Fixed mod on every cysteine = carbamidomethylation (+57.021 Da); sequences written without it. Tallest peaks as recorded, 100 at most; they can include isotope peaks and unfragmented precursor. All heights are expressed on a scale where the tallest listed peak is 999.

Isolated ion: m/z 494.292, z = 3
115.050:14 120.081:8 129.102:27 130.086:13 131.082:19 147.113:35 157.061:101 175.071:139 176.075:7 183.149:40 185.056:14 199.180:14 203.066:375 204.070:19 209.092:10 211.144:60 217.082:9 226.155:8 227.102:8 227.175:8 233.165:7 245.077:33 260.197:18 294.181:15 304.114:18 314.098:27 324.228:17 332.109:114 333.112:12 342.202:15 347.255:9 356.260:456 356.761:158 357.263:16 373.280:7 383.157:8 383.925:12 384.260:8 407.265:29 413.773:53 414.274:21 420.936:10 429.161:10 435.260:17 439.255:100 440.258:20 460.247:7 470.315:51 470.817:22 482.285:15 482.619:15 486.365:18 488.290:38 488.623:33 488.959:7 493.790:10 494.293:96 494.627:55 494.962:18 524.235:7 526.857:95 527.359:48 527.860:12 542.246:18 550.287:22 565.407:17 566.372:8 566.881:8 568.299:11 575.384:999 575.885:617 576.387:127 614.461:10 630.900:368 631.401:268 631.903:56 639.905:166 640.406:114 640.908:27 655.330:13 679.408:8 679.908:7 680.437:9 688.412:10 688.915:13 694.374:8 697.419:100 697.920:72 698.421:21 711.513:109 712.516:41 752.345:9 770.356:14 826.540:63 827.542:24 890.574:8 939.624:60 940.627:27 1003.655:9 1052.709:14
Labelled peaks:
147.113 y1 +K
260.197 y2 +L
373.280 y3 +L
486.365 y4 +L
614.461 y5 +K
711.513 y6 +P
356.260 y6++
826.540 y7 +D
413.773 y7++
939.624 y8 +I
470.315 y8++
1052.709 y9 +L
526.857 y9++
575.384 y10++ +P
383.925 y10+++
639.905 y11++ +E
697.419 y12++ +D
203.066 b2 +SD
332.109 b3 +E
429.161 b4 +P
542.246 b5 +L
655.330 b6 +I
770.356 b7 +D
129.102 y1-H2O
130.086 y1-NH3
630.900 y11-H2O++
688.412 y12-H2O++
185.056 b2-H2O
314.098 b3-H2O
524.235 b5-H2O
752.345 b7-H2O
175.071 a2
304.114 a3
488.290 precursor-H2O+++
494.293 precursor+++
183.149 internal PL-CO
199.180 internal LI-CO
209.092 internal EP-H2O
211.144 internal PL
217.082 internal DE-CO
226.155 internal PK
227.102 internal EP
227.175 internal LI
245.077 internal DE
324.228 internal PLI
342.202 internal LID
439.255 internal PLID
565.407 internal PKLLL
176.075 a2 iso1
204.070 b2 iso1
333.112 b3 iso1
356.761 y6++ iso1
357.263 y6++ iso2
384.260 y10+++ iso1
414.274 y7++ iso1
440.258 internal PLID iso1
470.817 y8++ iso1
488.623 precursor-H2O+++ iso1
488.959 precursor-H2O+++ iso2
494.627 precursor+++ iso1
494.962 precursor+++ iso2
527.359 y9++ iso1
527.860 y9++ iso2
575.885 y10++ iso1
576.387 y10++ iso2
631.401 y11-H2O++ iso1
631.903 y11-H2O++ iso2
640.406 y11++ iso1
640.908 y11++ iso2
688.915 y12-H2O++ iso1
697.920 y12++ iso1
698.421 y12++ iso2
712.516 y6 iso1
827.542 y7 iso1
940.627 y8 iso1
Top candidate: SDEPLIDPKLLLK 0.99
Formula: C68H117N15O21; Matched intensity: 94%; Bonds covered: 12 of 12; Precursor neutral mass: 1479.854 Da

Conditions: Recorded for this sample: run type: standard. Precursors were fragmented using HCD. These are synthetic peptides, not a digest.